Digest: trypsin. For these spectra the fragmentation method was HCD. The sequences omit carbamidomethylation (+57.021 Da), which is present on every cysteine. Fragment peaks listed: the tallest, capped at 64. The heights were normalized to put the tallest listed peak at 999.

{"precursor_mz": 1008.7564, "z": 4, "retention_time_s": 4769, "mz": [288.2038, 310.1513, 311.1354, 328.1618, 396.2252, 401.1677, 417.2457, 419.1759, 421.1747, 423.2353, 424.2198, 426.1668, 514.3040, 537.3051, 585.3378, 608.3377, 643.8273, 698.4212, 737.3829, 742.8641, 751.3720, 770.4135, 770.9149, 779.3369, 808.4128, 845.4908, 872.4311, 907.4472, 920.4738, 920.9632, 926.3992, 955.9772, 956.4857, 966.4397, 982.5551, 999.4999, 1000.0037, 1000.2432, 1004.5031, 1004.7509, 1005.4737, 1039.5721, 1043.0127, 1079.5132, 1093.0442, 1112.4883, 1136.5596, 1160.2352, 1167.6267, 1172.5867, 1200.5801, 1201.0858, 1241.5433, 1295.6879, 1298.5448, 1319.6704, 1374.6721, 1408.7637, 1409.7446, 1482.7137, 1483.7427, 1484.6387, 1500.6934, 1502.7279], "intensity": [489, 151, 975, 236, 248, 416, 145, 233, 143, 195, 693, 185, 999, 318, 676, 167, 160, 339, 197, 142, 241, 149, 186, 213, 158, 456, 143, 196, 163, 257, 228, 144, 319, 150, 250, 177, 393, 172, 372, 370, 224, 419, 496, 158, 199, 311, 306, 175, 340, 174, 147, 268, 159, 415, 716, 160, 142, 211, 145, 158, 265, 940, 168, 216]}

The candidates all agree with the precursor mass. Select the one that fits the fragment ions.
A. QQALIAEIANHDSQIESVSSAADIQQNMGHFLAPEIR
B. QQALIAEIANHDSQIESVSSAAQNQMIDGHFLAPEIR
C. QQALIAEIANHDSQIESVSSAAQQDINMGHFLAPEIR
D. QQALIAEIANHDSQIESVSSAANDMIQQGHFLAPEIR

D - QQALIAEIANHDSQIESVSSAANDMIQQGHFLAPEIR. Per candidate, the matched b and y ions number 17 for A, 17 for B, 17 for C and 20 for D.

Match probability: 99%
Assigned peaks:
y2: 288.20
b3-H2O: 310.15
b3-NH3: 311.14
b3: 328.16
y3: 417.25
b4-H2O: 423.24
b4-NH3: 424.22
y4: 514.30
b5-NH3: 537.31
y5: 585.34
b6-NH3: 608.34
b12-H2O++: 643.83
y6: 698.42
b7-NH3: 737.38
b14-H2O++: 751.37
y13++: 770.41
y13++ 13C: 770.91
b15-NH3++: 808.41
y7: 845.49
b16-H2O++: 872.43
y16++: 920.47
y17++: 955.98
y17++ 13C: 956.49
y8: 982.56
y18++: 999.50
y18++ 13C: 1000.00
prec-NH3++++: 1004.50
prec-NH3++++ 13C: 1004.75
y9: 1039.57
y19++: 1043.01
y31+++: 1136.56
y32+++: 1160.24
y10: 1167.63
y22++: 1200.58
y22++ 13C: 1201.09
y11: 1295.69
b13-NH3: 1374.67
y12: 1408.76
b14-NH3: 1502.73